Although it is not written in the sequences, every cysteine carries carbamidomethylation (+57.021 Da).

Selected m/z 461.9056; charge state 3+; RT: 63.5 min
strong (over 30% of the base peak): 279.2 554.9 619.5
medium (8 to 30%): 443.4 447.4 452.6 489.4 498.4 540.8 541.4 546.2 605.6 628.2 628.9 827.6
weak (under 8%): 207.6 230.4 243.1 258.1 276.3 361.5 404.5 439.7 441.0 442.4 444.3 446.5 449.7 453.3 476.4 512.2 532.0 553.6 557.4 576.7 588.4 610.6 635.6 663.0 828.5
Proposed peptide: RREDGFFSLEK
Confidence: 99%
Other contenders: nothing close
Mods: none; Molecular formula: C61H94N18O19; Backbone bonds with an ion: 6 of 10; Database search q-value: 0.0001; Taxon: Staphylococcus aureus; Measured neutral mass: 1382.695 Da; Order taken from the database: R1-E3, G5-F7
Fragment ions: 619.5 b10^2; 279.2 b4^2; 554.9 b9^2; 605.6 y10-H2O^2; 498.4 b8^2; 489.4 b8-H2O^2; 827.6 y7; 546.2 b9-H2O^2 or b9-NH3^2; 276.3 y2; 828.5 y7 iso1; 557.4 b4; 258.1 y2-H2O; 442.4 b3; 476.4 y4

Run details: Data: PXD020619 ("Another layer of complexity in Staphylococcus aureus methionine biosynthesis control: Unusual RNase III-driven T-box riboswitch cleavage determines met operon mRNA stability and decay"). Derived from Staphylococcus aureus subsp. aureus str. Newman. The proteins had been digested by trypsin. These are CID spectra. The fragment scans are low resolution (about ±0.5 m/z).